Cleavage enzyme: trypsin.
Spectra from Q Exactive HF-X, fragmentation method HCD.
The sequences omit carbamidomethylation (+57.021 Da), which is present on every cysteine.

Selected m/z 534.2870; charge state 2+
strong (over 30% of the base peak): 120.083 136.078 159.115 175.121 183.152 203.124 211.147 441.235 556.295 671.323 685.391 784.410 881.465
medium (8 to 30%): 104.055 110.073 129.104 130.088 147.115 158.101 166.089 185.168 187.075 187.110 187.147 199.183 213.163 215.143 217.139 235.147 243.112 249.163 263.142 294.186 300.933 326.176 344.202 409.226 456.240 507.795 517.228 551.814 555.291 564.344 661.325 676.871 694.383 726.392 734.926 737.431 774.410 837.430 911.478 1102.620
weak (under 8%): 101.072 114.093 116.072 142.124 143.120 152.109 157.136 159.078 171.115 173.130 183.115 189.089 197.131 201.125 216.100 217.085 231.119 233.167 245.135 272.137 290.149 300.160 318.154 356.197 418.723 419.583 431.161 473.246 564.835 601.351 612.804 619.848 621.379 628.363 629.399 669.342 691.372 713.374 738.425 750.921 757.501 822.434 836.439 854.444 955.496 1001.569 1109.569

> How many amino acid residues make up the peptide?
9 residues long.

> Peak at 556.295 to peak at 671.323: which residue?
The difference is 115.028, which corresponds to aspartate (D), residue mass 115.027.

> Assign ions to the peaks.
y5 671.323
a2 159.115
y7^2 441.235
y7 881.465
immonium Y 136.078
y6 784.410
y4 556.295
immonium F 120.083
y1 175.121
b2 187.110
internal PLD 326.176
y3 409.226
internal PLDF 473.246

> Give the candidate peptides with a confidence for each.
SVPLDFAYR [99%]

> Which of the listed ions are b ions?
b2.

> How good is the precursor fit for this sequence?
The theoretical value, m/z 534.2796, yields a relative error of +13.8 ppm.

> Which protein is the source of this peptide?
GTP pyrophosphokinase (rsh, A0A1D2KV69, Brochothrix thermosphacta), residues 410 to 418.